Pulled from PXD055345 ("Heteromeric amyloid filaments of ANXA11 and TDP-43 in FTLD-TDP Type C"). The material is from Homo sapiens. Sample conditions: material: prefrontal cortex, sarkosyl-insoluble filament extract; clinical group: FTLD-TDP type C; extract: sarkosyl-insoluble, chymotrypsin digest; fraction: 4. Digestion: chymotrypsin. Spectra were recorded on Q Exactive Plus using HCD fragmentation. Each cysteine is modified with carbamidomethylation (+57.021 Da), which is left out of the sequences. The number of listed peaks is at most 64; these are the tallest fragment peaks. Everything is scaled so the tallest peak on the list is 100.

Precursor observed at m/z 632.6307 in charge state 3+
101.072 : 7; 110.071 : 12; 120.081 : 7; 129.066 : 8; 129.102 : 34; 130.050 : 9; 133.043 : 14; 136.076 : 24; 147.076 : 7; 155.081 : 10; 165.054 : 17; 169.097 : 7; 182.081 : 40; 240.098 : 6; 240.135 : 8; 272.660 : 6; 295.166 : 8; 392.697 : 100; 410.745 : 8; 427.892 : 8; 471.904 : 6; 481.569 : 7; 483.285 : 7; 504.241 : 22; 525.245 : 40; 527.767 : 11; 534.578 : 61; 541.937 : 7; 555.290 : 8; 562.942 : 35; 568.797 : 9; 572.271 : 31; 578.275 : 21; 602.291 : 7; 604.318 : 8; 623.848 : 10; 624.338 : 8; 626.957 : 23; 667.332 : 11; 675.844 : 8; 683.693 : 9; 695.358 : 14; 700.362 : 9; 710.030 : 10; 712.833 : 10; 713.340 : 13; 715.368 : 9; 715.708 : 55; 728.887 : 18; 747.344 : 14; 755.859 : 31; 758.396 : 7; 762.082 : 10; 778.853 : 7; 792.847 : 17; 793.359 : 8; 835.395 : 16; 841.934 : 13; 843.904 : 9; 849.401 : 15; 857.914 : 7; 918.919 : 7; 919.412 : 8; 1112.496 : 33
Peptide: RRQMPDNRVQCCLY
Probability: 85%
Modified residues: only the fixed ones; Chemical formula: C76H126N28O23S3; Theoretical neutral mass: 1894.8713 Da; Precursor error: -0.5 ppm; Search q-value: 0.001; Protein's organism: Homo sapiens; Order not fixed by the main ion series: R1-D6, N7-R8, V9-C12
Interpreted peaks:
101.072 : 7 [imm. Q]; 110.071 : 12 [?]; 120.081 : 7 [?]; 129.066 : 8 [?]; 129.102 : 34 [?]; 130.050 : 9 [?]; 133.043 : 14 [imm. C(cam)]; 136.076 : 24 [imm. Y]; 147.076 : 7 [?]; 155.081 : 10 [?]; 165.054 : 17 [?]; 169.097 : 7 [?]; 182.081 : 40 [y(1)]; 240.098 : 6 [?]; 240.135 : 8 [?]; 272.660 : 6 [?]; 295.166 : 8 [y(2)]; 392.697 : 100 [b(6)^2]; 410.745 : 8 [?]; 427.892 : 8 [?]; 471.904 : 6 [?]; 481.569 : 7 [?]; 483.285 : 7 [?]; 504.241 : 22 [?]; 525.245 : 40 [?]; 527.767 : 11 [b(8)^2]; 534.578 : 61 [?]; 541.937 : 7 [?]; 555.290 : 8 [b(4)-NH3]; 562.942 : 35 [?]; 568.797 : 9 [b(9)-NH3^2]; 572.271 : 31 [?]; 578.275 : 21 [?]; 602.291 : 7 [?]; 604.318 : 8 [?]; 623.848 : 10 [?]; 624.338 : 8 [?]; 626.957 : 23 [parent-NH3^3]; 667.332 : 11 [?]; 675.844 : 8 [?]; 683.693 : 9 [?]; 695.358 : 14 [?]; 700.362 : 9 [?]; 710.030 : 10 [?]; 712.833 : 10 [b(11)-NH3^2]; 713.340 : 13 [b(11)-NH3^2 isotope]; 715.368 : 9 [?]; 715.708 : 55 [?]; 728.887 : 18 [?]; 747.344 : 14 [?]; 755.859 : 31 [?]; 758.396 : 7 [?]; 762.082 : 10 [?]; 778.853 : 7 [?]; 792.847 : 17 [b(12)-NH3^2]; 793.359 : 8 [?]; 835.395 : 16 [?]; 841.934 : 13 [?]; 843.904 : 9 [?]; 849.401 : 15 [b(13)-NH3^2]; 857.914 : 7 [b(13)^2]; 918.919 : 7 [?]; 919.412 : 8 [?]; 1112.496 : 33 [y(8)]